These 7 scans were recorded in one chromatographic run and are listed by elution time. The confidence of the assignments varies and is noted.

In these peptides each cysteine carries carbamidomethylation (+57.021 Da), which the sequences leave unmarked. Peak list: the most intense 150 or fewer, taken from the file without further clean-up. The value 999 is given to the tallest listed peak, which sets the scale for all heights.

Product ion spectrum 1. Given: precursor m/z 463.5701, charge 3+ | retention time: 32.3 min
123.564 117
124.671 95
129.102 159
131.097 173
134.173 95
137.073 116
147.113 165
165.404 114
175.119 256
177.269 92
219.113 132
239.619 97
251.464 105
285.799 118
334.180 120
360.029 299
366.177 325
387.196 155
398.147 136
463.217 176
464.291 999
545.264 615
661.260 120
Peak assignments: 175.119 is y1; 366.177 is b6(2+); 387.196 is y3; 545.264 is y5
Hits:
1. KRPSM(ox)DISAPDR - fairly high
Modifications: oxidation on M5
Formula: C56H97N19O20S
Bonds covered: 4 of 11
From protein: Suppressor of forked domain-containing protein (LOC112276445, A0A2K1L9B4)
Measured neutral mass: 1387.688 Da

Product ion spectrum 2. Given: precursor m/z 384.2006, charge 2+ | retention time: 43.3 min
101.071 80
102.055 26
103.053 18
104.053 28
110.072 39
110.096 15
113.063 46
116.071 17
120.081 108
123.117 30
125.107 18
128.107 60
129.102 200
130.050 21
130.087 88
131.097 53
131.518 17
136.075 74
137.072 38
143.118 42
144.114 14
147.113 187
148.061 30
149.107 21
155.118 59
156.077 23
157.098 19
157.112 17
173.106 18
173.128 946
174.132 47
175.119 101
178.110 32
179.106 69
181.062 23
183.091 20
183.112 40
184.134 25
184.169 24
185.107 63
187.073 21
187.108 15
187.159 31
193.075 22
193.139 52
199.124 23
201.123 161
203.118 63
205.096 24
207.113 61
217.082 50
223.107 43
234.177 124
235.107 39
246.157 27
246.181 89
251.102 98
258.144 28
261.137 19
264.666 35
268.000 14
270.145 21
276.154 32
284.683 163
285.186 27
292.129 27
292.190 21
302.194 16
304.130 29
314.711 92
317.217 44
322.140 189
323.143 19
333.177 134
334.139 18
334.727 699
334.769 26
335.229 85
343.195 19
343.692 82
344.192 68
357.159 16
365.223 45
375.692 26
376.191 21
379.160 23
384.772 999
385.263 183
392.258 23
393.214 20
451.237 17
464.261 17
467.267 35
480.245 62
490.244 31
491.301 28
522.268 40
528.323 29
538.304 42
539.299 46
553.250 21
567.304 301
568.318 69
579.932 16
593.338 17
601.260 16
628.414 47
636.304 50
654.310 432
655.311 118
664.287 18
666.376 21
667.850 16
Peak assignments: 102.055 is Imm-E; 120.081 is Imm-F; 129.102 is y1-H2O; 130.087 is y1-NH3; 147.113 is y1; 173.128 is a2; 174.132 is a2 isotope; 183.112 is b2-H2O; 201.123 is b2; 258.144 is y2-H2O; 270.145 is b3-H2O; 276.154 is y2; 292.129 is int SFG; 304.130 is int SSF-H2O; 322.140 is int SSF; 323.143 is int SSF isotope; 333.177 is y3; 334.139 is int FGE; 379.160 is int SSFG; 480.245 is y4; 636.304 is y6-H2O; 654.310 is y6; 655.311 is y6 isotope
Hits:
1. LSSFGEK - fairly high
Modifications: none
Formula: C34H54N8O12
Bonds covered: 6 of 6
Measured neutral mass: 766.387 Da

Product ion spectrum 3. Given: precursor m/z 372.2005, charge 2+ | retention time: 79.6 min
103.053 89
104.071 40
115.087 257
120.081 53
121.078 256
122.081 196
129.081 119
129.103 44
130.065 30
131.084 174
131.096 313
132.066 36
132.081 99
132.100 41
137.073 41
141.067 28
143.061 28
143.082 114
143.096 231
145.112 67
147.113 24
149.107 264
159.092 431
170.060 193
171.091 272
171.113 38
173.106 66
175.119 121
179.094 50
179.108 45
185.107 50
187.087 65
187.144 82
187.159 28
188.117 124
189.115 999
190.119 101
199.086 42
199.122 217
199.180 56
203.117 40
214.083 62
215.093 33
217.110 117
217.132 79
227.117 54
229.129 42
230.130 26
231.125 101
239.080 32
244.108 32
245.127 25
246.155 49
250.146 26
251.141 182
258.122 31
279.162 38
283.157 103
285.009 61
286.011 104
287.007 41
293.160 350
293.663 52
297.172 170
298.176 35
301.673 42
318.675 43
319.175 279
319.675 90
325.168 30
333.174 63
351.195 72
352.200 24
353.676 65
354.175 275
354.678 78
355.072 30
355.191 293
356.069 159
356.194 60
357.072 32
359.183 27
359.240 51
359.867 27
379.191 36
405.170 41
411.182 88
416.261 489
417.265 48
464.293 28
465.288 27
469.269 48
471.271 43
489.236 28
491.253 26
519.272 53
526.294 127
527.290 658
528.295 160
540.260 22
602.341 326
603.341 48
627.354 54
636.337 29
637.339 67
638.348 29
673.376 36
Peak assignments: no ion series assigned
Hits: no reliable match
Measured neutral mass: 742.386 Da

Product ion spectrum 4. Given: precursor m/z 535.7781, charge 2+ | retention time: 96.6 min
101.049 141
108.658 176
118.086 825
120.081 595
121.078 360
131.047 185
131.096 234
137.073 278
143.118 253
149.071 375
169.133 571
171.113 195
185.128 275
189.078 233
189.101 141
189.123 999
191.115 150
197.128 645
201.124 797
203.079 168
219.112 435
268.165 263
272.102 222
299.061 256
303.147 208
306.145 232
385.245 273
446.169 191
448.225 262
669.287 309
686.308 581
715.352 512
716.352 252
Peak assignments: 118.086 is y1; 171.113 is y2-H2O; 189.123 is y2; 268.165 is int APV; 385.245 is y4; 669.287 is b7-NH3; 686.308 is b7
Hits:
1. VSDNQAAPVAV - medium
Measured neutral mass: 1069.542 Da

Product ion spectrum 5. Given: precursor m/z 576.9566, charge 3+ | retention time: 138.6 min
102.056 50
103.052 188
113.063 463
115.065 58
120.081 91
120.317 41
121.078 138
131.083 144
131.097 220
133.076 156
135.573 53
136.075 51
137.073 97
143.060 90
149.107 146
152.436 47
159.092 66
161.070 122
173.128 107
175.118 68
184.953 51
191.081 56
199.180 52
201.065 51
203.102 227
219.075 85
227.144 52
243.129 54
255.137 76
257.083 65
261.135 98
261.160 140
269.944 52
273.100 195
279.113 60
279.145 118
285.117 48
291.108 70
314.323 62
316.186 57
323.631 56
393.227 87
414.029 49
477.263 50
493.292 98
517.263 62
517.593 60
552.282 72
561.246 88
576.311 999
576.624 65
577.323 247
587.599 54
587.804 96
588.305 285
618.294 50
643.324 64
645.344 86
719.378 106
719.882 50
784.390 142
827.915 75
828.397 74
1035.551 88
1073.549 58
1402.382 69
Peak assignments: no ion series assigned
Hits: not identified
Measured neutral mass: 1727.848 Da

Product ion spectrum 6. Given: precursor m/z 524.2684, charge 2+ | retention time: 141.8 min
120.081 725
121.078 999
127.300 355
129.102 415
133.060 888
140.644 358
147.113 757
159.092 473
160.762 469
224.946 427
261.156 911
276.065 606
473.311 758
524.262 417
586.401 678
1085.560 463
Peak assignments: 129.102 is y1-H2O; 147.113 is y1; 159.092 is Imm-W; 261.156 is y3; 276.065 is b2; 473.311 is y5; 586.401 is y6
Hits:
1. DCWLVIGGK - fairly high
Modifications: only the fixed ones
Formula: C47H74N12O13S
Bonds covered: 5 of 8
From protein: Cytochrome b5 heme-binding domain-containing protein (LOC112288047, A9SUJ1)
Measured neutral mass: 1046.522 Da

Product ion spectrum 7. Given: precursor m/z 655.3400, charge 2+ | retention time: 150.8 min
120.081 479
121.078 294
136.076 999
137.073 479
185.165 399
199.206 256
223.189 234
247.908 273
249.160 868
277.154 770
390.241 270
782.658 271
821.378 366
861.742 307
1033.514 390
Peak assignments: 136.076 is Imm-Y; 249.160 is a2; 277.154 is b2; 390.241 is b3; 821.378 is y7; 1033.514 is y9
Hits:
1. LYLVMDELADK - medium
Measured neutral mass: 1308.665 Da

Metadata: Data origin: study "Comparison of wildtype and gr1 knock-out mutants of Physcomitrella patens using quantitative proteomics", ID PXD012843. Sample organism: Physcomitrium patens. Experimental condition: material: protonema; treatment: high light; time: 1 h; mixed genotypes: wild type background (plastid roGFP2 sensor line) and gr1 knockout. Digestion enzyme: trypsin. Acquisition details: instrument Q Exactive, fragmentation HCD.